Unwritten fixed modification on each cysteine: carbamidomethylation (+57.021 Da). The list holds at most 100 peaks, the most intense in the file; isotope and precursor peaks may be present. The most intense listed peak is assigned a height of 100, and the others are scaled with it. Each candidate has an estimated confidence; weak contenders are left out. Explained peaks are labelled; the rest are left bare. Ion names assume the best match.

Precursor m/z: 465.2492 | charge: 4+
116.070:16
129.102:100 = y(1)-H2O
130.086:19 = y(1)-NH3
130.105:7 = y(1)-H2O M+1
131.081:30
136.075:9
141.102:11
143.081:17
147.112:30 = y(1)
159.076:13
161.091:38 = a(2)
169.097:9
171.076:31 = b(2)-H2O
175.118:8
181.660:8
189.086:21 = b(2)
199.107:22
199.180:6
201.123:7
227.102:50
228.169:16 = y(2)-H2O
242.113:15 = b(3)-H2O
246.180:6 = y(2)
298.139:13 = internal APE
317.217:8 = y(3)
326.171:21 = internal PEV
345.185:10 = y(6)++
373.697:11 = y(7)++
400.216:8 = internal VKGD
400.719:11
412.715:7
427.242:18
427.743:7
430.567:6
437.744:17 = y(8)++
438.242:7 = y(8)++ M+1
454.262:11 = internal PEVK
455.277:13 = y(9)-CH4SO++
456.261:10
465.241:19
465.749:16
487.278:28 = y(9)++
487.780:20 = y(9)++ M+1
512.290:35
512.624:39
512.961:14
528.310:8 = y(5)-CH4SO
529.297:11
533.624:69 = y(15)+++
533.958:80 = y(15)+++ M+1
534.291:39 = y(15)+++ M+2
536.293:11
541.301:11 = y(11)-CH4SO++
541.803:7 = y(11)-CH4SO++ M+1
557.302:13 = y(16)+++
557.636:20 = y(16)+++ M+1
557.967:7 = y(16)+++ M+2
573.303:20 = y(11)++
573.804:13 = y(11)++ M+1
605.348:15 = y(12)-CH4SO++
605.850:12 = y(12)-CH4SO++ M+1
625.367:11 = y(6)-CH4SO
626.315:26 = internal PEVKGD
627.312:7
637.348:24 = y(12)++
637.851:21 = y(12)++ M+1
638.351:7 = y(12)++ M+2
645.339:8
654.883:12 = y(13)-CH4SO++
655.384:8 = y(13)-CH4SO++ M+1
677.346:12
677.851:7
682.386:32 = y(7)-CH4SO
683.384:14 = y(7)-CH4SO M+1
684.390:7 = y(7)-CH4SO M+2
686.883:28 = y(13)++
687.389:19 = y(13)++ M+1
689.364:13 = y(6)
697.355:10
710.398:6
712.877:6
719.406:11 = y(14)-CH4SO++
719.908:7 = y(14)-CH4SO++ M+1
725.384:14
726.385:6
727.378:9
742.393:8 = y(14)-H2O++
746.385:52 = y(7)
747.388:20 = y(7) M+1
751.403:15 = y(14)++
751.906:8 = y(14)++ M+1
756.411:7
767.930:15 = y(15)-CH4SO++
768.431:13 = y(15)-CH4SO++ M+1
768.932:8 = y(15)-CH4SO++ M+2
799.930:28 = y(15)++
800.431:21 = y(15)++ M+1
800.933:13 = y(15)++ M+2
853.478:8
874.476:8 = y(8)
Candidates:
1) TSAPEVKGDVKGPQM(+15.99)AVK, confident, 99%
Precursor error: +0.6 ppm
Share of listed intensity explained: 70%
Protein: AHNAK nucleoprotein (Ahnak, E9Q616)
Residues: 526-543
Organism: Mus musculus
Stretches of unproven order: T1-S2, G8-D9, P13-M15

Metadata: In terms of species, the sample is from Mus musculus. The protein sample was treated with trypsin for digestion. Which instrument and fragmentation? Orbitrap Eclipse and HCD.